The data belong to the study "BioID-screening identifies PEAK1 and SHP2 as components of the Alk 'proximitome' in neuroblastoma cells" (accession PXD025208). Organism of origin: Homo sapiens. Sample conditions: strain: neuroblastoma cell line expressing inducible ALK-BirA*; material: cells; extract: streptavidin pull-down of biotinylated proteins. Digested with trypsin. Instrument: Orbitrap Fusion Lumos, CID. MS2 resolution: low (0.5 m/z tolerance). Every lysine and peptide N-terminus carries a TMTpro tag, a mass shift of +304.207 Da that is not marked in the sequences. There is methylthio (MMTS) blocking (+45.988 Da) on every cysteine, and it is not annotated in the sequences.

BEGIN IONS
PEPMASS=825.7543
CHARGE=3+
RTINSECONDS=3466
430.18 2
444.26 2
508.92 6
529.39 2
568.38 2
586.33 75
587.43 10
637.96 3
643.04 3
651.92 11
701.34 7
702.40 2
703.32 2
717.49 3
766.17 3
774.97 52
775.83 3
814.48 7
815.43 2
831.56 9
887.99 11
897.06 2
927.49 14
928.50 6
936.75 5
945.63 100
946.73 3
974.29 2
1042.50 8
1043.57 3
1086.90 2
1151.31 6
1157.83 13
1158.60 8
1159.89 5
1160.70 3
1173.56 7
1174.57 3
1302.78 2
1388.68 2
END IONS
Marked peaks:
b6(2+): 508.92
y5: 529.39
y6: 586.33
y7: 701.34
y7 isotope: 702.40
b10(2+): 717.49
b11(2+): 774.97
y8: 814.48
y8 isotope: 815.43
b12(2+): 831.56
b13(2+): 887.99
y9: 927.49
y9 isotope: 928.50
b14(2+): 945.63
y10: 1042.50
y10 isotope: 1043.57
b19(2+): 1151.31
y11: 1173.56
b9: 1302.78
y13: 1388.68
Putative IDs:
  RIPSEEASQMDLLDGPGAER	99%
Mods: only the fixed ones
Formula: C97[13C]7H172N28[15N]2O37S
Calculated monoisotopic mass: 2474.2396 Da
Intensity explained: 79%
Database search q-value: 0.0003
Protein match: ALK tyrosine kinase receptor (ALK, Q9UM73)
Location: 292-311
Taxon: Homo sapiens
Observed mass: 2474.241 Da
Order not fixed by the main ion series: R1-E6, S8-Q9, P16-E19